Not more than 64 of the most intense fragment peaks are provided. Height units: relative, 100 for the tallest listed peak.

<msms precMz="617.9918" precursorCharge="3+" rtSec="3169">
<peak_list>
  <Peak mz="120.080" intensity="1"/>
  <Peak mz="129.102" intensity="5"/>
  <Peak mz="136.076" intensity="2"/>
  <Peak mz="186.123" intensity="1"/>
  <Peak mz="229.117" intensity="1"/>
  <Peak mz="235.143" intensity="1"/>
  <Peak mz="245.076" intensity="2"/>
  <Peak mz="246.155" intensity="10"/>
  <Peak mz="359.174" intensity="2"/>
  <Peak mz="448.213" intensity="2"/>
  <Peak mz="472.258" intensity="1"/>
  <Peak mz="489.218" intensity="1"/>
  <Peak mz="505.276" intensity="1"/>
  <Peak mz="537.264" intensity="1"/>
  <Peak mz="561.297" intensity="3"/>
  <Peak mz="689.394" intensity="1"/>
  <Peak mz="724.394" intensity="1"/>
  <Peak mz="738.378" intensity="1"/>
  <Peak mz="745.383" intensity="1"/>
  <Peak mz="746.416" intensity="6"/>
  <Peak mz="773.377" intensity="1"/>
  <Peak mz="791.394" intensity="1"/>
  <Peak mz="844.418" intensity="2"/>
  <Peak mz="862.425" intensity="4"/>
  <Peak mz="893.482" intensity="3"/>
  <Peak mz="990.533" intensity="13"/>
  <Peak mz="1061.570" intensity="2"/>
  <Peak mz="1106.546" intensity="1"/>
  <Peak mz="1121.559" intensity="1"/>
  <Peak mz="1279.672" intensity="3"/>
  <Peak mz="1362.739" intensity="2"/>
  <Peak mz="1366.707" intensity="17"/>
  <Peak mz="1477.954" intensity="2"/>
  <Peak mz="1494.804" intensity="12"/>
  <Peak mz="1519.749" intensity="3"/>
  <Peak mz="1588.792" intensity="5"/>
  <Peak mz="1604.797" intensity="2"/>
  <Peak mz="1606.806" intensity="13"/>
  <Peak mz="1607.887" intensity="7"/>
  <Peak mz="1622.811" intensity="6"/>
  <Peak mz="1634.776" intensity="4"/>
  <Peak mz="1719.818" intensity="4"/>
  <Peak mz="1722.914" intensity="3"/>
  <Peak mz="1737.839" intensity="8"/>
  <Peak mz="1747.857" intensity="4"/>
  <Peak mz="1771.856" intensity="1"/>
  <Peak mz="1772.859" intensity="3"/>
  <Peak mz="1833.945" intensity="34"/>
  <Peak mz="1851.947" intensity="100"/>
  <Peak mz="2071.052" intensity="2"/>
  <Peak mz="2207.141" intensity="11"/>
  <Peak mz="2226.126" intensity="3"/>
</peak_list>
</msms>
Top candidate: EDIKSAFAPFGKISDAR 0.99
Elemental formula: C83H130N22O26; Calculated monoisotopic mass: 1850.9527 Da; Backbone bonds with an ion: 13 of 16; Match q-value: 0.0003; Protein match: Nucleolysin TIAR (TIAL1, F2Z4H8); Protein's organism: Bos taurus
Peak identities: 246.155: y2, 448.213: y4, 561.297: y5, 689.394: y6, 746.416: y7, 893.482: y8, 990.533: y9, 1061.570: y10, 1279.672: y12, 1366.707: y13, 1494.804: y14, 1607.887: y15, 1722.914: y16, 245.076: b2, 791.394: b7, 862.425: b8, 1106.546: b10, 1606.806: b15, 773.377: b7-H2O, 844.418: b8-H2O, 1588.792: b15-H2O, 1851.947: prec, 120.080: imm F

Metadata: The sample comes from Bos taurus. Cell lysis, BoLA-I depletion then BoLA-DR immunoaffinity capture (ILA-21), acid elution, RP-HPLC fractionation with odd/even pooling; nanoLC-MS/MS on PepMap C18, HCD top20 on Orbitrap Fusion Lumos or Q Exactive HF-X. Proteolytic digestion was not part of the sample preparation.